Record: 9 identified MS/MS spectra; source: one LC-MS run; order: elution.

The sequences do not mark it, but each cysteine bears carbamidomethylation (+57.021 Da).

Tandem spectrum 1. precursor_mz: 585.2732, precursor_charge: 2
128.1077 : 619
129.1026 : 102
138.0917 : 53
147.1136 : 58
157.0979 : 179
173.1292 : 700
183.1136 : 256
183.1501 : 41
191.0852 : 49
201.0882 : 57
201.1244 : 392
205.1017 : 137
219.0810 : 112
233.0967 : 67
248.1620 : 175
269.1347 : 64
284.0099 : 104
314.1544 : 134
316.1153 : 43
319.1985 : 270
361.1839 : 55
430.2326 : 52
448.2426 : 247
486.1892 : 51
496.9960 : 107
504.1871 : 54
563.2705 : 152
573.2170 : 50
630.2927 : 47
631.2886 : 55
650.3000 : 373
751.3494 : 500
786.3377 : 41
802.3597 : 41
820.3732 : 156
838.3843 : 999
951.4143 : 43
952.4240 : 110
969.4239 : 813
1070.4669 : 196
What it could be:
  VTMSTSDEATK, probability 0.99
Annotated peaks:
* 129.1026 = y(1)-H2O
* 147.1136 = y(1)
* 173.1292 = a(2)
* 183.1136 = b(2)-H2O
* 191.0852 = int MS-CO
* 201.0882 = int EA
* 201.1244 = b(2)
* 205.1017 = int TM-CO
* 219.0810 = int MS
* 233.0967 = int TM
* 248.1620 = y(2)
* 314.1544 = b(3)-H2O
* 316.1153 = int DEA
* 319.1985 = y(3)
* 430.2326 = y(4)-H2O
* 448.2426 = y(4)
* 563.2705 = y(5)
* 650.3000 = y(6)
* 751.3494 = y(7)
* 820.3732 = y(8)-H2O
* 838.3843 = y(8)
* 951.4143 = y(9)-H2O
* 969.4239 = y(9)
* 1070.4669 = y(10)

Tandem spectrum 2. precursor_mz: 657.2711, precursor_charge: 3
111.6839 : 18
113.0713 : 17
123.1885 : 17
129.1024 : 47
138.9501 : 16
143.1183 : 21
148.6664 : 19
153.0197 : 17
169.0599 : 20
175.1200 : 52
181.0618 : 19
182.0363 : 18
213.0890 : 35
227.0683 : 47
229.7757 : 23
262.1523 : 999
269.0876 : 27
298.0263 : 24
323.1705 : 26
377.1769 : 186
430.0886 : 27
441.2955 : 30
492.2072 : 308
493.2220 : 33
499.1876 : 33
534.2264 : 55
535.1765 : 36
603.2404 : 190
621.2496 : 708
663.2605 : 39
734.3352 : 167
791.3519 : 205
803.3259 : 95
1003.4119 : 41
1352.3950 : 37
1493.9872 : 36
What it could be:
  KM[+15.9949]EEEGTEDNGLEDDSR, probability 0.99
Annotated peaks:
* 175.1200 = y(1)
* 262.1523 = y(2)
* 377.1769 = y(3)
* 492.2072 = y(4)
* 534.2264 = b(4)
* 535.1765 = int M[+15.9949]EEE
* 603.2404 = y(5)-H2O
* 621.2496 = y(5)
* 734.3352 = y(6)
* 791.3519 = y(7)
* 803.3259 = b(7)-H2O
* 1003.4119 = y(9)-NH3

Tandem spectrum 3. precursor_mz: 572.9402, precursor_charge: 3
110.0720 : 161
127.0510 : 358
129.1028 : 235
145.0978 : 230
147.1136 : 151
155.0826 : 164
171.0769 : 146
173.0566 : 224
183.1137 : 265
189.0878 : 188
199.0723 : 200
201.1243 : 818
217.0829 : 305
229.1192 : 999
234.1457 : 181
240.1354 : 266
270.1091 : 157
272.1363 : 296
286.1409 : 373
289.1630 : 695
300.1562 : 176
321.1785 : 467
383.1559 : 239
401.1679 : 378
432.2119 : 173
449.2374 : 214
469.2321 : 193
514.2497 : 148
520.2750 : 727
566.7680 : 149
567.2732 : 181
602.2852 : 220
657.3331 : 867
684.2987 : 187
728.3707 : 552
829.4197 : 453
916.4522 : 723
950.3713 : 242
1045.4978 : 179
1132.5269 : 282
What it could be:
  GDLDLASESTAHAQSSK, probability 0.99
Annotated peaks:
* 110.0720 = imm. H
* 129.1028 = y(1)-H2O
* 147.1136 = y(1)
* 171.0769 = int ST-H2O
* 173.0566 = b(2)
* 189.0878 = int ST
* 199.0723 = int SE-H2O
* 201.1243 = int DL-CO
* 217.0829 = int SE
* 229.1192 = int DL
* 234.1457 = y(2)
* 286.1409 = b(3)
* 300.1562 = int DLA
* 321.1785 = y(3)
* 383.1559 = b(4)-H2O
* 401.1679 = b(4)
* 432.2119 = y(4)-NH3
* 449.2374 = y(4)
* 514.2497 = b(5)
* 520.2750 = y(5)
* 566.7680 = y(11)²⁺
* 567.2732 = y(11)²⁺ isotope
* 602.2852 = y(12)²⁺
* 657.3331 = y(6)
* 728.3707 = y(7)
* 829.4197 = y(8)
* 916.4522 = y(9)
* 1045.4978 = y(10)
* 1132.5269 = y(11)

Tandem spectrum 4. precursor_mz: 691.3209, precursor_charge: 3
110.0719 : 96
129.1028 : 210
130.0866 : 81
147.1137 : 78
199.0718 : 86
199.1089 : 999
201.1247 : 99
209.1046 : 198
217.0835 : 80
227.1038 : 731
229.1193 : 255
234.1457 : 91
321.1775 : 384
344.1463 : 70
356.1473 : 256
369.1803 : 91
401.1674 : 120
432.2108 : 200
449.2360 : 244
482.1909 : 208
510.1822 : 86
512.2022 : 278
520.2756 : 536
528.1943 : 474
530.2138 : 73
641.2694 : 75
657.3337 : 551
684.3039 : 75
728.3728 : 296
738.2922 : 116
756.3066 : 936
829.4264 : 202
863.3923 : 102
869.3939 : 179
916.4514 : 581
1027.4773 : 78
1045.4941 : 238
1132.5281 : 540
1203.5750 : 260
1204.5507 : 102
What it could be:
  PEEGDLDLASESTAHAQSSK, probability 0.99
Annotated peaks:
* 110.0719 = imm. H
* 129.1028 = y(1)-H2O
* 130.0866 = y(1)-NH3
* 147.1137 = y(1)
* 199.0718 = int SE-H2O
* 199.1089 = a(2)
* 201.1247 = int DL-CO
* 209.1046 = int AH
* 217.0835 = int SE
* 227.1038 = b(2)
* 229.1193 = int DL
* 234.1457 = y(2)
* 321.1775 = y(3)
* 344.1463 = int DLD
* 356.1473 = b(3)
* 401.1674 = int GDLD
* 432.2108 = y(4)-NH3
* 449.2360 = y(4)
* 510.1822 = b(5)-H2O
* 520.2756 = y(5)
* 528.1943 = b(5)
* 657.3337 = y(6)
* 728.3728 = y(7)
* 738.2922 = b(7)-H2O
* 756.3066 = b(7)
* 829.4264 = y(8)
* 869.3939 = b(8)
* 916.4514 = y(9)
* 1045.4941 = y(10)
* 1132.5281 = y(11)
* 1203.5750 = y(12)

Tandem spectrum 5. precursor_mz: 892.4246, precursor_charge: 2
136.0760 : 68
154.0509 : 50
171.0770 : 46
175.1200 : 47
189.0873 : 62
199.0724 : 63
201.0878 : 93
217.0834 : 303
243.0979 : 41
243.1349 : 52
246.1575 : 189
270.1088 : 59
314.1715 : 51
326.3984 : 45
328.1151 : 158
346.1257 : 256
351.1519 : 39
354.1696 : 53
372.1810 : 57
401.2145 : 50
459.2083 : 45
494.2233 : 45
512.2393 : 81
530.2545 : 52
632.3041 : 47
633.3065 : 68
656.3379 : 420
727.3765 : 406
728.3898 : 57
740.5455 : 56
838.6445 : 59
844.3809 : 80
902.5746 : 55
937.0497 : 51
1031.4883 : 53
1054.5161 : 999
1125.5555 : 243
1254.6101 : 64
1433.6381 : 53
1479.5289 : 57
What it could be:
  SEELAEAPTEAPSPEAR, probability 0.99
Annotated peaks:
* 175.1200 = y(1)
* 189.0873 = a(2)
* 199.0724 = b(2)-H2O
* 201.0878 = int AE
* 217.0834 = b(2)
* 243.1349 = int EL
* 246.1575 = y(2)
* 314.1715 = int ELA
* 328.1151 = b(3)-H2O
* 346.1257 = b(3)
* 354.1696 = int EEL-H2O
* 372.1810 = int EEL
* 459.2083 = b(4)
* 512.2393 = b(5)-H2O
* 530.2545 = b(5)
* 656.3379 = y(6)
* 727.3765 = y(7)
* 1054.5161 = y(10)
* 1125.5555 = y(11)
* 1254.6101 = y(12)

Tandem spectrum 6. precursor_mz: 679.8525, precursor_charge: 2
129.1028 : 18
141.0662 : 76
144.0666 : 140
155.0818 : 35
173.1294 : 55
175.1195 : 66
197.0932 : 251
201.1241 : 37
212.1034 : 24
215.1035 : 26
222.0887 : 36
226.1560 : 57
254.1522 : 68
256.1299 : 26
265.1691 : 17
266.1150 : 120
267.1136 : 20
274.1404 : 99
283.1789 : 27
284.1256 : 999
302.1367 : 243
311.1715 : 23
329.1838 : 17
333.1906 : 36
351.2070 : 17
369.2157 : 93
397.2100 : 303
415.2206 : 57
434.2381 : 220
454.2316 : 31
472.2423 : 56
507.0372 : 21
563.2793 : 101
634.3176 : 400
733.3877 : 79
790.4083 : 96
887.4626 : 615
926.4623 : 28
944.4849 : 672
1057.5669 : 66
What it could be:
  [+42.0106]-TASLGPGVAETGTR, probability 0.99
Annotated peaks:
* 144.0666 = b(1)
* 155.0818 = int GP
* 173.1294 = int SL-CO
* 175.1195 = y(1)
* 197.0932 = b(2)-H2O
* 201.1241 = int SL
* 212.1034 = int GPG
* 215.1035 = b(2)
* 254.1522 = int PGV
* 274.1404 = a(3)
* 284.1256 = b(3)-H2O
* 302.1367 = b(3)
* 311.1715 = int GPGV
* 329.1838 = int ASLG
* 333.1906 = y(3)
* 397.2100 = b(4)-H2O
* 415.2206 = b(4)
* 434.2381 = y(4)
* 454.2316 = b(5)-H2O
* 472.2423 = b(5)
* 563.2793 = y(5)
* 634.3176 = y(6)
* 733.3877 = y(7)
* 790.4083 = y(8)
* 887.4626 = y(9)
* 944.4849 = y(10)
* 1057.5669 = y(11)

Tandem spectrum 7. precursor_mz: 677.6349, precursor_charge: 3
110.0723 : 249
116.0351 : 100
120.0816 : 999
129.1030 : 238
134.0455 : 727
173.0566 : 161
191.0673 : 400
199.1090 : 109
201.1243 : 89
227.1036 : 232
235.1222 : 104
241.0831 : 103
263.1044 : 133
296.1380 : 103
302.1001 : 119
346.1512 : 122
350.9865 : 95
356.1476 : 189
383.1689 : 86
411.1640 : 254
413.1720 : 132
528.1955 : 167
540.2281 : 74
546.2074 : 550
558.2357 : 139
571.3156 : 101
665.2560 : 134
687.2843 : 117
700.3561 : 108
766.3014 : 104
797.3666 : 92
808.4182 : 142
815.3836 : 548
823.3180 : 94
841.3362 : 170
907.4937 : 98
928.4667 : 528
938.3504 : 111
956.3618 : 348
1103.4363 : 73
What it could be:
  KLAEEEDLFDSAHPEEGD, probability 0.99
Annotated peaks:
* 110.0723 = imm. H
* 116.0351 = y(1)-H2O
* 120.0816 = imm. F
* 134.0455 = y(1)
* 173.0566 = y(2)-H2O
* 191.0673 = y(2)
* 199.1090 = int PE-CO
* 227.1036 = int PE
* 235.1222 = int HP
* 263.1044 = int FD
* 296.1380 = int SAH
* 302.1001 = y(3)-H2O
* 356.1476 = int PEE
* 411.1640 = int DSAH
* 413.1720 = int PEEG
* 528.1955 = y(5)-H2O
* 546.2074 = y(5)
* 571.3156 = b(5)
* 665.2560 = y(6)-H2O
* 700.3561 = b(6)
* 797.3666 = b(7)-H2O
* 815.3836 = b(7)
* 841.3362 = y(8)
* 928.4667 = b(8)
* 938.3504 = y(9)-H2O
* 956.3618 = y(9)
* 1103.4363 = y(10)

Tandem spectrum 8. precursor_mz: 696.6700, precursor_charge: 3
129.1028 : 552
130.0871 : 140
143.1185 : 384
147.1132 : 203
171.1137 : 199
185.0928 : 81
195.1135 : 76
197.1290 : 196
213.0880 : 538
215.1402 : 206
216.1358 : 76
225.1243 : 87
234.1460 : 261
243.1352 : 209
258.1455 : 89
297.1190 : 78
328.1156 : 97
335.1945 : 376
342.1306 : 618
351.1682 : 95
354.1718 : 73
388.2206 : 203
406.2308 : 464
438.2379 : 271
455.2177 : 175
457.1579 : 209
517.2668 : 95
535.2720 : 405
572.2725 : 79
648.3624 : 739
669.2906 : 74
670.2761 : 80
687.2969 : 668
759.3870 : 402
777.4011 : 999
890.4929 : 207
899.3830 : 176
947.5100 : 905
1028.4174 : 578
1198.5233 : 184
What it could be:
  KEEGQDPDEIGIELEATSK, probability 0.99
Annotated peaks:
* 129.1028 = y(1)-H2O
* 130.0871 = y(1)-NH3
* 143.1185 = int IG-CO
* 147.1132 = y(1)
* 171.1137 = int IG
* 185.0928 = b(3)-H2O²⁺
* 213.0880 = int DP
* 215.1402 = int EI-CO
* 216.1358 = y(2)-H2O
* 225.1243 = int EI-H2O
* 234.1460 = y(2)
* 243.1352 = int EI
* 258.1455 = b(2)
* 328.1156 = int DPD
* 335.1945 = y(3)
* 342.1306 = int PDE
* 388.2206 = y(4)-H2O
* 406.2308 = y(4)
* 455.2177 = int PDEI
* 457.1579 = int DPDE
* 517.2668 = y(5)-H2O
* 535.2720 = y(5)
* 572.2725 = b(5)
* 648.3624 = y(6)
* 669.2906 = b(6)-H2O
* 670.2761 = b(6)-NH3
* 687.2969 = b(6)
* 759.3870 = y(7)-H2O
* 777.4011 = y(7)
* 890.4929 = y(8)
* 899.3830 = b(8)
* 947.5100 = y(9)
* 1028.4174 = b(9)
* 1198.5233 = b(11)

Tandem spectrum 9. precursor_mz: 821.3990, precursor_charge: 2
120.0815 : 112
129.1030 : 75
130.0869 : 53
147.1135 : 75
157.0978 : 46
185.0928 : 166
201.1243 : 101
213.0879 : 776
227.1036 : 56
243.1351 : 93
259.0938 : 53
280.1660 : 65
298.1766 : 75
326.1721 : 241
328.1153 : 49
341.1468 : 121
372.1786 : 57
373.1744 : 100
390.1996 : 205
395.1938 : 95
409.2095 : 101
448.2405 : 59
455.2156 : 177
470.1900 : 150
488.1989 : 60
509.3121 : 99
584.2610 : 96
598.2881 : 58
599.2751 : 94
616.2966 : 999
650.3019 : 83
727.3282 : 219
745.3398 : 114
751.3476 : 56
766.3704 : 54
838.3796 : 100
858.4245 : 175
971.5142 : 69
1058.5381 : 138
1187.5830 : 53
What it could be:
  PDIEESLLEPENEK, probability 0.99
Annotated peaks:
* 129.1030 = y(1)-H2O
* 130.0869 = y(1)-NH3
* 147.1135 = y(1)
* 185.0928 = a(2)
* 201.1243 = int SL
* 213.0879 = b(2)
* 227.1036 = int EP
* 243.1351 = int IE
* 259.0938 = int EE
* 298.1766 = a(3)
* 326.1721 = b(3)
* 341.1468 = int PEN
* 372.1786 = int IEE
* 373.1744 = y(3)-NH3
* 390.1996 = y(3)
* 455.2156 = b(4)
* 470.1900 = int EPEN
* 584.2610 = b(5)
* 598.2881 = y(5)-H2O
* 599.2751 = y(5)-NH3
* 616.2966 = y(5)
* 650.3019 = y(11)-NH3²⁺
* 727.3282 = y(6)-H2O
* 745.3398 = y(6)
* 766.3704 = b(7)-H2O
* 858.4245 = y(7)
* 971.5142 = y(8)
* 1058.5381 = y(9)
* 1187.5830 = y(10)

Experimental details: Taxonomy: Homo sapiens. Fragmentation technique: HCD.